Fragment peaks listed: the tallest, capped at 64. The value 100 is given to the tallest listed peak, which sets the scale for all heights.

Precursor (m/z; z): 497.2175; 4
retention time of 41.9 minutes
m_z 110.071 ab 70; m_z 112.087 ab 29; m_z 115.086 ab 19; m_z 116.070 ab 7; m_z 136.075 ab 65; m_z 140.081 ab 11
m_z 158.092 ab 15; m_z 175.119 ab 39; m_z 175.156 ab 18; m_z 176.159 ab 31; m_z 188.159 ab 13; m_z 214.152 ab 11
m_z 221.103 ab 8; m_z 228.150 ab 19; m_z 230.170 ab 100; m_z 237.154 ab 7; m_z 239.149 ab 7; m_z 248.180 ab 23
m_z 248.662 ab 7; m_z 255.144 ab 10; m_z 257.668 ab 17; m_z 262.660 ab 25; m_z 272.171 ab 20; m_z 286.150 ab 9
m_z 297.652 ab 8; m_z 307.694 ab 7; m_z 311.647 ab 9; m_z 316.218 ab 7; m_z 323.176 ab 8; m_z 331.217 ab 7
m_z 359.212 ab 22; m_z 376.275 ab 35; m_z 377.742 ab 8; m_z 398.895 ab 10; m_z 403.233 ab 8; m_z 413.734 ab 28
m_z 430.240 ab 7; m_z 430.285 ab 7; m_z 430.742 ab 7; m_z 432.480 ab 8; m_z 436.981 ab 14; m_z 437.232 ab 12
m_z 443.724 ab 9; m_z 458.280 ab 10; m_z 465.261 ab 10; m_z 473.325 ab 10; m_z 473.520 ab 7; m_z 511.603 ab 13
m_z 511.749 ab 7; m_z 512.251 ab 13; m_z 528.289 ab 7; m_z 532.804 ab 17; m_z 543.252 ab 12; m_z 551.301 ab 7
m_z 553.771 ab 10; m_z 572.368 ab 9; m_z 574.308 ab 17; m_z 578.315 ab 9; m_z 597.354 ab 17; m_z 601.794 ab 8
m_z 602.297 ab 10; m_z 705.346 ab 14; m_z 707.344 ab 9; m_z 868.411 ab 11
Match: [+229.1629]-S[+79.9663]RS[+79.9663]PM[+15.9949]HYMYRPR [0.85]
Mods: a TMT 6/10/11-plex tag on the N-terminus, phosphorylation on S1, phosphorylation on S3 and oxidation on M5 | Precursor mass error: +0.2 ppm | Intensity explained: 41% | Cleavages seen: 3 of 11 | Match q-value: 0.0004 | Taxon: Homo sapiens | Residues whose order the peaks leave open: S1-M5, H6-R10
Identified fragments:
m_z 110.071 ab 70 label Imm-H; m_z 112.087 ab 29 label Imm-R-NH3; m_z 115.086 ab 19 label n/a; m_z 116.070 ab 7 label n/a; m_z 136.075 ab 65 label Imm-Y; m_z 140.081 ab 11 label n/a
m_z 158.092 ab 15 label y1-NH3; m_z 175.119 ab 39 label y1; m_z 175.156 ab 18 label n/a; m_z 176.159 ab 31 label n/a; m_z 188.159 ab 13 label n/a; m_z 214.152 ab 11 label n/a
m_z 221.103 ab 8 label n/a; m_z 228.150 ab 19 label b2-H3PO4^2; m_z 230.170 ab 100 label whole tag; m_z 237.154 ab 7 label n/a; m_z 239.149 ab 7 label n/a; m_z 248.180 ab 23 label n/a
m_z 248.662 ab 7 label n/a; m_z 255.144 ab 10 label y2-NH3; m_z 257.668 ab 17 label n/a; m_z 262.660 ab 25 label n/a; m_z 272.171 ab 20 label y2; m_z 286.150 ab 9 label n/a
m_z 297.652 ab 8 label n/a; m_z 307.694 ab 7 label n/a; m_z 311.647 ab 9 label b3-H3PO4^2; m_z 316.218 ab 7 label n/a; m_z 323.176 ab 8 label n/a; m_z 331.217 ab 7 label n/a
m_z 359.212 ab 22 label n/a; m_z 376.275 ab 35 label n/a; m_z 377.742 ab 8 label n/a; m_z 398.895 ab 10 label n/a; m_z 403.233 ab 8 label n/a; m_z 413.734 ab 28 label n/a
m_z 430.240 ab 7 label n/a; m_z 430.285 ab 7 label n/a; m_z 430.742 ab 7 label n/a; m_z 432.480 ab 8 label n/a; m_z 436.981 ab 14 label n/a; m_z 437.232 ab 12 label n/a
m_z 443.724 ab 9 label n/a; m_z 458.280 ab 10 label n/a; m_z 465.261 ab 10 label n/a; m_z 473.325 ab 10 label n/a; m_z 473.520 ab 7 label n/a; m_z 511.603 ab 13 label n/a
m_z 511.749 ab 7 label y7^2; m_z 512.251 ab 13 label n/a; m_z 528.289 ab 7 label n/a; m_z 532.804 ab 17 label n/a; m_z 543.252 ab 12 label n/a; m_z 551.301 ab 7 label n/a
m_z 553.771 ab 10 label n/a; m_z 572.368 ab 9 label n/a; m_z 574.308 ab 17 label y4-NH3; m_z 578.315 ab 9 label n/a; m_z 597.354 ab 17 label n/a; m_z 601.794 ab 8 label n/a
m_z 602.297 ab 10 label n/a; m_z 705.346 ab 14 label y5-NH3; m_z 707.344 ab 9 label n/a; m_z 868.411 ab 11 label y6-NH3

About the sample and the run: Species of origin: Homo sapiens. Sample conditions: strain: KKU-100; material: biliary tract cancer cells; extract: IMAC phosphopeptide enrichment. Protease for the digest: trypsin. For these measurements the instrument was Q Exactive.